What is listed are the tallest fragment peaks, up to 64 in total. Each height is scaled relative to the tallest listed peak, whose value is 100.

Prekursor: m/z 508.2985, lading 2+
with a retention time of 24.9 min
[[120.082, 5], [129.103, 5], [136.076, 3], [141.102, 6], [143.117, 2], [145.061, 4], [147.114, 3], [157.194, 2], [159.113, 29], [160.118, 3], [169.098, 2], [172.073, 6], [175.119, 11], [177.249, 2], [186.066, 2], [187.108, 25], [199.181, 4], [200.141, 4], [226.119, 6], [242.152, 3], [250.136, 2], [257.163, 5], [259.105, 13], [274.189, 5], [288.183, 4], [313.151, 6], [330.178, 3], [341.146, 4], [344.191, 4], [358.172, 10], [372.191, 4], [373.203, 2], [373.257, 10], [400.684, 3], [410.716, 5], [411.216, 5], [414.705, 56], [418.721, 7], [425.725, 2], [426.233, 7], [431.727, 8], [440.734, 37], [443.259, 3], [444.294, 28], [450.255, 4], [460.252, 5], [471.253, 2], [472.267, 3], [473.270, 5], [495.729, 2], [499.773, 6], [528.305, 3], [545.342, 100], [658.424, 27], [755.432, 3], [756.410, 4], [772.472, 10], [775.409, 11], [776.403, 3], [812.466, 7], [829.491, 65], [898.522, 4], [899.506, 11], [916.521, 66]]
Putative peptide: VSGNITAVVR - almost certain, 99%
Mods: none
Calculated mass: 1014.5822 Da
Mass error: +0.2 ppm
Matched intensity: 64%
Bonds covered: 9 of 9
Marked peaks:
- y1, 175.119
- y2, 274.189
- y3, 373.257
- y4, 444.294
- y5, 545.342
- y6, 658.424
- y7, 772.472
- y8, 829.491
- y9, 916.521
- b2, 187.108
- b4, 358.172
- b5, 471.253
- y2-NH3, 257.163
- y8-NH3, 812.466
- y9-NH3++, 450.255
- b2-H2O, 169.098
- b3-H2O, 226.119
- b4-NH3, 341.146
- a2, 159.113
- a4, 330.178
- a5, 443.259
- SG internal, 145.061
- GN internal, 172.073
- SGN internal, 259.105
- SGNI internal, 372.191
- a2 isotope, 160.118

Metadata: Protein digestion was performed with trypsin. The fragmentation method was HCD, and the measurements were made on LTQ Orbitrap Elite.